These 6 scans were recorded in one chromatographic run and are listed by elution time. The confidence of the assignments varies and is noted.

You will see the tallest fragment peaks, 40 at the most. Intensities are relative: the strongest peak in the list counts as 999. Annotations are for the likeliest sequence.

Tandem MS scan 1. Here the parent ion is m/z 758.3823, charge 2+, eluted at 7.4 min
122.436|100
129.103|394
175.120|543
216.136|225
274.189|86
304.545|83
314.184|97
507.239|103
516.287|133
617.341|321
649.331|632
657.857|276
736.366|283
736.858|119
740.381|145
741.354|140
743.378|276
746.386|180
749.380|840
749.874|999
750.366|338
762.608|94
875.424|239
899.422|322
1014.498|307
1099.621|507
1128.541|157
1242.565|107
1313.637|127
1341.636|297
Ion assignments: 175.12 y(1), 274.19 y(2), 516.29 y(6), 617.34 y(7), 746.39 y(8), 875.42 y(9), 899.42 b(9), 1128.54 b(12), 1242.57 b(14), 1341.64 b(15), 314.18 y(3)-NH3, 1014.50 y(10)-NH3, 649.33 y(13)-NH3^2, 749.38 prec-H2O^2, 749.87 prec-NH3^2
Suggested sequence: GGSPSVREETGAGGVR
Estimated confidence: 90%
Other candidates: nothing close

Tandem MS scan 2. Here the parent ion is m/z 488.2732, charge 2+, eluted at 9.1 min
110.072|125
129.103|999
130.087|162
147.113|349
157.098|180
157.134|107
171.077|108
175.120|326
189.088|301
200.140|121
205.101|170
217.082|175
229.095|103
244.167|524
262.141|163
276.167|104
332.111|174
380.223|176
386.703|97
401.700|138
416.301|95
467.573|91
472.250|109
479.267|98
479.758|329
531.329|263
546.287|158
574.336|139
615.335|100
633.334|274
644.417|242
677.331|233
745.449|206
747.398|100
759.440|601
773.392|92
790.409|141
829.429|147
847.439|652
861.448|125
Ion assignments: 147.11 y(1), 262.14 y(2), 546.29 y(5), 677.33 y(6), 790.41 y(7), 847.44 y(8), 615.34 b(6), 829.43 b(8), 129.10 y(1)-H2O, 130.09 y(1)-NH3, 773.39 y(7)-NH3, 386.70 y(7)-H2O^2, 479.27 prec-H2O^2, 479.76 prec-NH3^2
Suggested sequence: KGLMANVDK
Estimated confidence: 99%
Other candidates: nothing close
Looks chimeric with: SEDIDKIR/2 at m/z 488.26, with 175.12 y(1), 217.08 b(2), 332.11 b(3), 416.30 y(3), 531.33 y(4), 644.42 y(5), 759.44 y(6)

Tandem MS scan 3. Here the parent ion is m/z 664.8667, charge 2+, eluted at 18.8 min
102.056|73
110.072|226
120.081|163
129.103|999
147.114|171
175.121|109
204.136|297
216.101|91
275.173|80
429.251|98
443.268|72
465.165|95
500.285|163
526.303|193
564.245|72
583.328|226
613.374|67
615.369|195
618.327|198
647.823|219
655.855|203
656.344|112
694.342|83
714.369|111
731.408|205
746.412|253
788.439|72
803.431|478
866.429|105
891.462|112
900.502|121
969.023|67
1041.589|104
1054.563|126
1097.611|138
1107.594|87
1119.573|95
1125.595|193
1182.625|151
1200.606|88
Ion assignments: 147.11 y(1), 204.14 y(2), 275.17 y(3), 429.25 y(5), 526.30 y(6), 583.33 y(7), 714.37 y(8), 1041.59 y(11), 615.37 b(5), 746.41 b(6), 803.43 b(7), 900.50 b(8), 1054.56 b(10), 1125.60 b(11), 1182.63 b(12), 129.10 y(1)-H2O, 1107.59 b(11)-H2O, 1097.61 a(11), 655.86 prec-H2O^2, 656.34 prec-NH3^2
Suggested sequence: MRTILMGPPGAGK
Estimated confidence: 99%
Other candidates: nothing close

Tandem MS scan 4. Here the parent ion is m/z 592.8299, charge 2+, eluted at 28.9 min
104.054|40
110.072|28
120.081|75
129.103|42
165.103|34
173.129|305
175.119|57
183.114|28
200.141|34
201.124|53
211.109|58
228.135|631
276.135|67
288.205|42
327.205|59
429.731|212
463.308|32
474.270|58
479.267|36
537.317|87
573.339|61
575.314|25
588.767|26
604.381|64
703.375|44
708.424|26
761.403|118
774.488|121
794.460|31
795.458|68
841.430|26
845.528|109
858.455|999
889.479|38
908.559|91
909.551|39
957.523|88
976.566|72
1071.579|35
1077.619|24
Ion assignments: 175.12 y(1), 288.21 y(2), 474.27 y(4), 573.34 y(5), 761.40 y(7), 858.46 y(8), 429.73 y(8)^2, 957.52 y(9), 479.27 y(9)^2, 228.14 b(2), 327.21 b(3), 841.43 y(8)-NH3, 211.11 b(2)-NH3, 200.14 a(2), 104.05 imm M
Suggested sequence: INVPGMVGELR
Estimated confidence: 99%
Other candidates: nothing close
Looks chimeric with: SLGSANPHNMVNATMAGLTSLKR/4 at m/z 593.31, with 201.12 b(2), 604.38 y(5), 774.49 y(7), 845.53 y(8), 976.57 y(9), 1077.62 y(10)

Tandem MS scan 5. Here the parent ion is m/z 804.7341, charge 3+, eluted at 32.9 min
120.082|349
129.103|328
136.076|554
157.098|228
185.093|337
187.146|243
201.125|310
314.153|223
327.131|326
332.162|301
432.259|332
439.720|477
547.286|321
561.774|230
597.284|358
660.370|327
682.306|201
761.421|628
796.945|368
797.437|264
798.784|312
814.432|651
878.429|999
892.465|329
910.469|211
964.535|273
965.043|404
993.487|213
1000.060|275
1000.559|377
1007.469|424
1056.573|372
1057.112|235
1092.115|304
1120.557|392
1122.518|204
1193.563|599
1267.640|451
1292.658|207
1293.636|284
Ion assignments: 682.31 y(6), 878.43 y(8), 439.72 y(8)^2, 1007.47 y(9), 1120.56 y(10), 993.49 b(9), 1122.52 b(10), 561.77 b(10)^2, 1193.56 b(11), 597.28 b(11)^2, 1292.66 b(12), 814.43 y(8)-CH4SO, 136.08 imm Y
Suggested sequence: GYRPLYAGDEAVLEPVM[Oxidation]AAMSR
Estimated confidence: 45%
Other candidates: GYRPLYAGDEAVLEPVMAAM[Oxidation]SR 40%
Same sequence; the site is what is uncertain.

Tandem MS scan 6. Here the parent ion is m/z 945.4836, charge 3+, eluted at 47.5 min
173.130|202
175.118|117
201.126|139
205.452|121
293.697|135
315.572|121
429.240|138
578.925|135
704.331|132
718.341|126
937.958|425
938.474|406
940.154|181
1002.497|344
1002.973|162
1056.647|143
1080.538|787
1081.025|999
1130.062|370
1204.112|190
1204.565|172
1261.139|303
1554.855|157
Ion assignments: 175.12 y(1), 704.33 y(7), 937.96 y(16)^2, 1002.50 y(17)^2, 1080.54 y(19)^2, 1130.06 y(20)^2, 1261.14 y(22)^2, 201.13 b(2), 429.24 b(4), 173.13 a(2)
Suggested sequence: SLLDFVGVEPERVQFDWISAAEGNR
Estimated confidence: 90%
Other candidates: nothing close

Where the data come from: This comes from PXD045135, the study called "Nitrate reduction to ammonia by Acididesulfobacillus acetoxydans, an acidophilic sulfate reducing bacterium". organism=Acididesulfobacillus acetoxydans. Conditions of this sample: strain: DSM 29876; material: cells; medium: anoxic basal medium with glycerol and yeast extract; time: mid-exponential phase; treatment: sulfate as electron acceptor (20 mM sulfate). The sample was digested using trypsin. These are HCD spectra acquired on Orbitrap Exploris 480.